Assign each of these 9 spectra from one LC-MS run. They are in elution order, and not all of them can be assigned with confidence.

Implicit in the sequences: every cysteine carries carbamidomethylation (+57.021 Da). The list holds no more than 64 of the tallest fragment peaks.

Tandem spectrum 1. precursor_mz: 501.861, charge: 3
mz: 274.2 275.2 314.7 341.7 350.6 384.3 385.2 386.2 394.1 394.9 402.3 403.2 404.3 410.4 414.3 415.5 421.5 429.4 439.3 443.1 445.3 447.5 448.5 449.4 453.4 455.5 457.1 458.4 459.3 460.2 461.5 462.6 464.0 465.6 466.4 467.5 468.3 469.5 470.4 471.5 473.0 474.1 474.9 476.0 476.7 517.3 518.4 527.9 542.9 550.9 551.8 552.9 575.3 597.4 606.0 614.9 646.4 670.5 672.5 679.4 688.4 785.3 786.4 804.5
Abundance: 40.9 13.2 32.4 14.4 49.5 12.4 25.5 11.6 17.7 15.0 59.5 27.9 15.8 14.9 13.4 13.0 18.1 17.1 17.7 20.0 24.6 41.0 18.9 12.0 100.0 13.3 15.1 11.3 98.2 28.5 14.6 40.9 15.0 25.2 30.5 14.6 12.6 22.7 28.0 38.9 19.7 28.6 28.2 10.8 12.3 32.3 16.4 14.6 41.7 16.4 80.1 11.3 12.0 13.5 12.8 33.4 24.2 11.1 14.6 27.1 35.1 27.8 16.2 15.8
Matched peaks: b6^2 (350.6), y3-17 or b7-18^2 (385.2), y3 (402.3), y4 (517.3), b10-18^2 (542.9), b10^2 (551.8), y5 (646.4), y12^2 (672.5), b12^2 (679.4), y7 (804.5)
ID: CDSSPDSAEDVRK and a calcium ion in place of two protons (+37.947 Da), position not fixed by the fragments (good, 90%)
Organism: Bos taurus
Observed mass: 1502.561 Da

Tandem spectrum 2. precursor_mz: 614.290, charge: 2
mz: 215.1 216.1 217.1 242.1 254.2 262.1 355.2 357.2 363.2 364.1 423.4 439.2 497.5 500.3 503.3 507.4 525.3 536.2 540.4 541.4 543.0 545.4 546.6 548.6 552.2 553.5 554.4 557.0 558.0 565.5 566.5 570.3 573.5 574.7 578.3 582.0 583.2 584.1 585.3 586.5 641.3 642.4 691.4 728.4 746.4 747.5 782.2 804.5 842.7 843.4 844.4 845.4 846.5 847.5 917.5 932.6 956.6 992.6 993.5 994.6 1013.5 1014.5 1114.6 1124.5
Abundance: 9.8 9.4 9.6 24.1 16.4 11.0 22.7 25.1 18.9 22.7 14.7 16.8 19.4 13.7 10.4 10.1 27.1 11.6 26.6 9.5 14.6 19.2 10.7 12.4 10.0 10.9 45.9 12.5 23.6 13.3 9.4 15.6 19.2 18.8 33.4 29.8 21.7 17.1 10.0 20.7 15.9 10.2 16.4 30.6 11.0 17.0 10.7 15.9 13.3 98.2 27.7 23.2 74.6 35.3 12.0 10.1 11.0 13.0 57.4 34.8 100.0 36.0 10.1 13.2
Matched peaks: b2 (215.1), b3-18 (254.2), a4 (357.2), y3 (439.2), b5 (500.3), y9^2 (507.4), y4 (554.4), y10^2 (558.0), y5 (641.3), y6 (728.4), y7 (843.4), y7+i (844.4), y8 (956.6), y9 (1013.5), y9+i (1014.5), y10 (1114.6)
ID: LTGIDSSN(+0.98)YEK (good, 95%)
Backbone bonds with an ion: 8 of 10
Organism: Mesomycoplasma hyopneumoniae
Observed mass: 1226.565 Da

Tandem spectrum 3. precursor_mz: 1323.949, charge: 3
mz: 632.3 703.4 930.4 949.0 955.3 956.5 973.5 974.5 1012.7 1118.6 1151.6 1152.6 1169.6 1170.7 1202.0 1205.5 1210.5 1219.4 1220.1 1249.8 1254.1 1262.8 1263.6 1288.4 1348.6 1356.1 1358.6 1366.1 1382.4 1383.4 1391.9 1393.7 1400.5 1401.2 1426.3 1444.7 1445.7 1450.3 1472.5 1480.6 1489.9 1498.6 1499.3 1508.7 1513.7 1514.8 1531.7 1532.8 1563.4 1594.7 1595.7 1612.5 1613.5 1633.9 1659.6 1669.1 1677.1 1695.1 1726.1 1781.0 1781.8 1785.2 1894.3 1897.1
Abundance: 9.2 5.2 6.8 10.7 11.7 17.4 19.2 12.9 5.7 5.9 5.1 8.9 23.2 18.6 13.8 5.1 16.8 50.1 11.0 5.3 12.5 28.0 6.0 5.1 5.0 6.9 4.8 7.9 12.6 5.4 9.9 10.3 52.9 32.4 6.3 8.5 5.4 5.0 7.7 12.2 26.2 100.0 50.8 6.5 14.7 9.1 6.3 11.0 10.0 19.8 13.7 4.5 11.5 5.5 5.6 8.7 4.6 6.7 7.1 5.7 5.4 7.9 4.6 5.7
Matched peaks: y5 (632.3), y6 (703.4), y8 (930.4), b9-18 (955.3), b9-17 (956.5), b9 (973.5), b9+i (974.5), y19^2 (1012.7), y10 (1118.6), b11-18 (1151.6), b11-17 (1152.6), b11 (1169.6), y11 (1205.5), y23^2 (1219.4), y24-17^2 or y24-18^2 (1254.1), y24^2 (1262.8), b27^2 (1382.4), y13 (1393.7), y27^2 (1400.5), b14 (1444.7), b14+i (1445.7), y29^2 (1498.6), y14 (1508.7), b15-18 (1513.7), b15-18+i (1514.8), b15 (1531.7), b33^2 (1669.1), y32^2 (1677.1), b35-18^2 (1781.0)
ID: GQSQSQQTQPVSTSSPQTSQNSVSN(+0.98)STSSTNLALENEK via the M+2 peak (fair, 80%); GQSQSQQTQPVSTSSPQTSQN(+0.98)SVSNSTSSTNLALENEK via the M+2 peak (speculative, 5%); anything else (speculative, 15%)
Organism: Mesomycoplasma hyopneumoniae
Observed mass: 3968.825 Da (M+2 peak)

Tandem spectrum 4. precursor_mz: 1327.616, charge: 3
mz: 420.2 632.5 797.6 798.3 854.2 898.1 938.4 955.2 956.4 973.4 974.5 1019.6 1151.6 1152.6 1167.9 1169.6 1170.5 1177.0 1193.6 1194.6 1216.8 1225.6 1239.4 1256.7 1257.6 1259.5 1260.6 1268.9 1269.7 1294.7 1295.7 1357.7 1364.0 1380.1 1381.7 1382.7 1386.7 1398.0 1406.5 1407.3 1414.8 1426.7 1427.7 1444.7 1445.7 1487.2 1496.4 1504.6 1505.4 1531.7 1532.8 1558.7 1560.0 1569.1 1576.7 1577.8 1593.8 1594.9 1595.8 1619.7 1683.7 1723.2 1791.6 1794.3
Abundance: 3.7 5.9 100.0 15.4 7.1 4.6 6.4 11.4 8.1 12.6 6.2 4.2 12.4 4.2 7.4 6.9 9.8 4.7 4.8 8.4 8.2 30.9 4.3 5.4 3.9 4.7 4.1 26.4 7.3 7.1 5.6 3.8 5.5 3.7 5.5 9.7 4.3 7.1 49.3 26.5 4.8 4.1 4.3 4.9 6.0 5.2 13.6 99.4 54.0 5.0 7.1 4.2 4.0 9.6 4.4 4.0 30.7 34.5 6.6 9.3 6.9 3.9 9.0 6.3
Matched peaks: y5 (632.5), y15^2 (797.6), y18^2 or b9-18 (955.2), b9 (973.4), b9+i (974.5), y9 (1019.6), b11-18 (1151.6), b11 (1169.6), y22^2 (1177.0), y11 (1193.6), b23^2 (1194.6), y23-18^2 (1216.8), y23^2 (1225.6), b12 (1256.7), b12+i (1257.6), y24^2 (1268.9), y12 (1294.7), y12+i (1295.7), b13 (1357.7), y13 (1381.7), y27^2 (1406.5), b14-18 (1426.7), b14-17 (1427.7), b14 (1444.7), y29^2 (1504.6), b15 (1531.7), y30^2 (1569.1), y15-17 (1576.7), y15-17+i (1577.8), y15 (1593.8), y15+i (1594.9), y31^2 (1619.7)
ID: GQSQSQQTQPVSTSSPQTSQN(+0.98)SLPN(+0.98)STSSSNSVLENEK (speculative, 35%); GQSQSQQTQPVSTSSPQTSQ(+0.98)NSLPN(+0.98)STSSSNSVLENEK (speculative, 25%); GQSQSQQTQPVSTSSPQ(+0.98)TSQNSLPN(+0.98)STSSSNSVLENEK (speculative, 25%); anything else (speculative, 15%)
Observed mass: 3979.826 Da

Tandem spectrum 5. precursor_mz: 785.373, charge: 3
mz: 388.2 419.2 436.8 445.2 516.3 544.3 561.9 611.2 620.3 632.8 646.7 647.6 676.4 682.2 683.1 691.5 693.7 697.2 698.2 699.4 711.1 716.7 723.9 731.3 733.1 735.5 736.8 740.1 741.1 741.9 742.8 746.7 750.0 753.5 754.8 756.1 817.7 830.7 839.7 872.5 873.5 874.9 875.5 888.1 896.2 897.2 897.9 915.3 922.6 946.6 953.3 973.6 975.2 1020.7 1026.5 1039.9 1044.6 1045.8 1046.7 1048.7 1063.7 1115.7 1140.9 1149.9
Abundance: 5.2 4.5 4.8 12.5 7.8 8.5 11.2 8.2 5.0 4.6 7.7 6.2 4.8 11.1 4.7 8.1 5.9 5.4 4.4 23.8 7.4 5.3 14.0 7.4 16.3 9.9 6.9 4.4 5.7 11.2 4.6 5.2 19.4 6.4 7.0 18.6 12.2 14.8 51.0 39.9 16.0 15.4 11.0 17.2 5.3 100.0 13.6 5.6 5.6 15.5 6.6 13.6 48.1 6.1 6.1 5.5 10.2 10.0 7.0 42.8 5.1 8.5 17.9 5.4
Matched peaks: y8^2 (436.8), b4-18 (445.2), b5-18 (544.3), b11-18^2 (561.9), b12^2 (620.3), y6 (676.4), b14^2 (691.5), b15-18^2 (733.1), b15^2 (741.9), b17^2 (839.7), y8 (872.5), y8+i (873.5), b18^2 (875.5), y18-18^2 (888.1), y18^2 (897.2), y19^2 (946.6), y9 (973.6), y20^2 (975.2), y10 (1044.6), y21^2 (1048.7), y11 (1115.7)
ID: EEFGVDPSAVAVAATPVATEEVK, carrying a calcium ion in place of two protons (+37.947 Da) at an undetermined site (good, 90%)
Organism: Mesomycoplasma hyopneumoniae
Observed mass: 2353.097 Da

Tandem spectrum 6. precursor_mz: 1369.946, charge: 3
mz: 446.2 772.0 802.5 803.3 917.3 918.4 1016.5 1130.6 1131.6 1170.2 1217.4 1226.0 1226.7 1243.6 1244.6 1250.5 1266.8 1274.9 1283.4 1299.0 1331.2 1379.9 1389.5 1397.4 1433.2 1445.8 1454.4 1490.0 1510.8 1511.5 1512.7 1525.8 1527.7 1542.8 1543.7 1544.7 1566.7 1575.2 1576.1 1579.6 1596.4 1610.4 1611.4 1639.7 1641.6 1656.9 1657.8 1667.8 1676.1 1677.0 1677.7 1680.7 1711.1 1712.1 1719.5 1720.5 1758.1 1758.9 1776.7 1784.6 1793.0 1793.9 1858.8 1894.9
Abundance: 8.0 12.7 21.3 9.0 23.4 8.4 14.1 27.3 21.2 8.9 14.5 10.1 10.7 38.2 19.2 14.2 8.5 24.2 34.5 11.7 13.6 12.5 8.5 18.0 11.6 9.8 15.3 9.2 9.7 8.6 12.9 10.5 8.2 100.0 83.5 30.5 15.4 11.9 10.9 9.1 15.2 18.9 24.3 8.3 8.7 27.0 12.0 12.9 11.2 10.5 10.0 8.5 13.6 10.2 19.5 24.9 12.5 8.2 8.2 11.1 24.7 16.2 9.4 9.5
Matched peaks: y4 (446.2), y14^2 (772.0), y7 (802.5), y7+i (803.3), y8 (917.3), y8+i (918.4), y9 (1016.5), y10 (1130.6), y10+i (1131.6), b21^2 (1226.0), y11 (1243.6), y11+i (1244.6), b22^2 (1283.4), y25^2 (1397.4), b25^2 (1433.2), y13 (1445.8), y26^2 (1454.4), b26^2 (1490.0), y27^2 (1511.5), y14 (1542.8), y14+i (1543.7), y28^2 (1575.2), b28^2 (1596.4), y15 (1657.8), y30^2 (1676.1), b14 (1677.7), b30^2 or y31-18^2 (1711.1)
ID: YMDIFSMAQNNPHQTNQNNTTN(+0.98)PSDLNVDNEINNAK (speculative, 35%); YMDIFSMAQNNPHQTN(+0.98)QNNTTNPSDLNVDNEINNAK (speculative, 15%); YMDIFSMAQNNPHQTNQN(+0.98)NTTNPSDLNVDNEINNAK (speculative, 15%); YMDIFSMAQNNPHQTNQNN(+0.98)TTNPSDLNVDNEINNAK (speculative, 10%); anything else (speculative, 25%)
Observed mass: 4106.816 Da

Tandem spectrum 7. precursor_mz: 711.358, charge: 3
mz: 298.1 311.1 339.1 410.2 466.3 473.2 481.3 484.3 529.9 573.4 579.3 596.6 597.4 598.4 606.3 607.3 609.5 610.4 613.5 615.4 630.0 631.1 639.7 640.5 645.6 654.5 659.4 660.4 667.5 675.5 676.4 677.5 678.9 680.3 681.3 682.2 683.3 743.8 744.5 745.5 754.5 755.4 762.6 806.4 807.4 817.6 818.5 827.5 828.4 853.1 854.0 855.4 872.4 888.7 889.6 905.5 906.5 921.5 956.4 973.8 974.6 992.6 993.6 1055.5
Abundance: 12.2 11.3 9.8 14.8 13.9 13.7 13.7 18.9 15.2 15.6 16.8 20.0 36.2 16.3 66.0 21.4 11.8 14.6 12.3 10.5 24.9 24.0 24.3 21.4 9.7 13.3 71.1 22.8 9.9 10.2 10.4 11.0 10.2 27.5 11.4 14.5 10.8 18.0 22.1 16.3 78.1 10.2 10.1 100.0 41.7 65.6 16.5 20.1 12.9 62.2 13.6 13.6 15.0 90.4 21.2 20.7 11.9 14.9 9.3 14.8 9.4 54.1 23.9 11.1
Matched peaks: b4-17 (339.1), b5-17 (410.2), b6-17 (481.3), y9^2 (529.9), y5 (606.3), y5+i (607.3), y11^2 (630.0), y13^2 (743.8), b15-18^2 (754.5), y14^2 (817.6), y15^2 (853.1), b9-18 (855.4), y16^2 (888.7), y8 (921.5), y18^2 (973.8)
ID: QGGIAAFIDAEHSIDPQYAK via the M+1 peak (firm, 99%)
Backbone bonds with an ion: 9 of 19
Organism: Mesomycoplasma hyopneumoniae
Observed mass: 2131.052 Da (M+1 peak)

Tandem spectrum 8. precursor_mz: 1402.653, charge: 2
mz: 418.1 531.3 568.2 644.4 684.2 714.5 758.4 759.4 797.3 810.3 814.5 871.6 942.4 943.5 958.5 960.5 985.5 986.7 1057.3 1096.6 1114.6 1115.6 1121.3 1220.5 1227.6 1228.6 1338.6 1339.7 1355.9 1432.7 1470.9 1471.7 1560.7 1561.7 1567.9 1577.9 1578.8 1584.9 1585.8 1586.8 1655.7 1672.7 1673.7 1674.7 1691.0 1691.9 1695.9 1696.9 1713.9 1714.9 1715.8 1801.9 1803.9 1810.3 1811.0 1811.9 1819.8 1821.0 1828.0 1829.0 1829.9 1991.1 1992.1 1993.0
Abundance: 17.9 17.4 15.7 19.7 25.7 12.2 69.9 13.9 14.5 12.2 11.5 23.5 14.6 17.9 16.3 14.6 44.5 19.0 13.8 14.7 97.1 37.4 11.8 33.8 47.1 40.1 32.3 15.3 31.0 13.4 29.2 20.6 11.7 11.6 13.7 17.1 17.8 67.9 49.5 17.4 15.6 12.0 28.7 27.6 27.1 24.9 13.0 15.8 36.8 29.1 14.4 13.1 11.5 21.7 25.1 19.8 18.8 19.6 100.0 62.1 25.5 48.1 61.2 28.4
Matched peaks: y3 (418.1), y4 (531.3), y5 (644.4), b6-17 (684.2), y6 (758.4), y6+i (759.4), b7-17 (797.3), b7 (814.5), y7 (871.6), b8-17 (960.5), y8 (985.5), y8+i (986.7), y9-18 (1096.6), y9 (1114.6), y9+i (1115.6), b10 (1220.5), y10 (1227.6), y10+i (1228.6), y11 (1355.9), b12-17 (1432.7), y12 (1470.9), y12+i (1471.7), b13-17 (1560.7), b13-17+i (1561.7), y13-17 (1567.9), b13 (1577.9), b13+i (1578.8), y13 (1584.9), y13+i (1585.8), b14-18 (1672.7), b14-17 (1673.7), b14-17+i (1674.7), y14-18 (1695.9), y14-17 (1696.9), y14 (1713.9), y14+i (1714.9), b15-18 (1801.9), b15 (1819.8), b15+i (1821.0), y15 (1828.0), y15+i (1829.0), y16 (1991.1), y16+i (1992.1)
ID: LDEDNNLYNENDQIENINLLYVH (firm, 99%)
Backbone bonds with an ion: 14 of 22
Organism: Mesomycoplasma hyopneumoniae
Observed mass: 2803.291 Da
Peptide ends: one end was not made by the enzyme

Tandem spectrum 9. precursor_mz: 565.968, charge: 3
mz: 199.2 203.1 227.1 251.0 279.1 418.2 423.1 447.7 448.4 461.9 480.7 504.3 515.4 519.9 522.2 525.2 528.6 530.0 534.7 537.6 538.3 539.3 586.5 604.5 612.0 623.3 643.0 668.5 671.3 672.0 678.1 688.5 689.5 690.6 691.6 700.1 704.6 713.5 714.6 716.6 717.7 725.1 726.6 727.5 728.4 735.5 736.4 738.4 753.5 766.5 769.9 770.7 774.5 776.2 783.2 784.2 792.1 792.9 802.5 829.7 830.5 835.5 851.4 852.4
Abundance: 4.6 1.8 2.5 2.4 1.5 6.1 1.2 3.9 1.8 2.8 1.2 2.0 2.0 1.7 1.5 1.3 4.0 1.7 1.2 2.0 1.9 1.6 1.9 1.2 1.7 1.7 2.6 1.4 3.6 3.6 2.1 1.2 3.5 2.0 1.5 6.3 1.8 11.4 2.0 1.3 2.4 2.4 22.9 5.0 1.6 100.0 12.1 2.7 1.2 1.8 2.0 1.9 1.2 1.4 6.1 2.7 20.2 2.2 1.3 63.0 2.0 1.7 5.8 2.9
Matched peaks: a2 (199.2), b2 (227.1), b8^2 (447.7), b9^2 (504.3), y11^2 (643.0), y6 (689.5), y6+i (690.6), y12^2 (700.1), b13^2 (725.1), y13-18^2 (726.6), y13^2 (735.5), y14^2 (792.1)
ID: LLANLDSEISQIITK, carrying a calcium ion in place of two protons (+37.947 Da) at an undetermined site (good, 90%)
Organism: Mesomycoplasma hyopneumoniae
Observed mass: 1694.882 Da

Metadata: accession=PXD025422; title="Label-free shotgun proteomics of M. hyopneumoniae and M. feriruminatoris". The study covers Mesomycoplasma hyopneumoniae 232 and Mycoplasma feriruminatoris. Experimental condition: strain: 232; material: cells; medium: Hayflick medium without glucose with 0.5% sodium pyruvate; time: 48 h growth. The digestion used trypsin. Mass spectrometer LTQ Orbitrap Velos, fragmentation CID. MS2 resolution: low (0.5 m/z tolerance).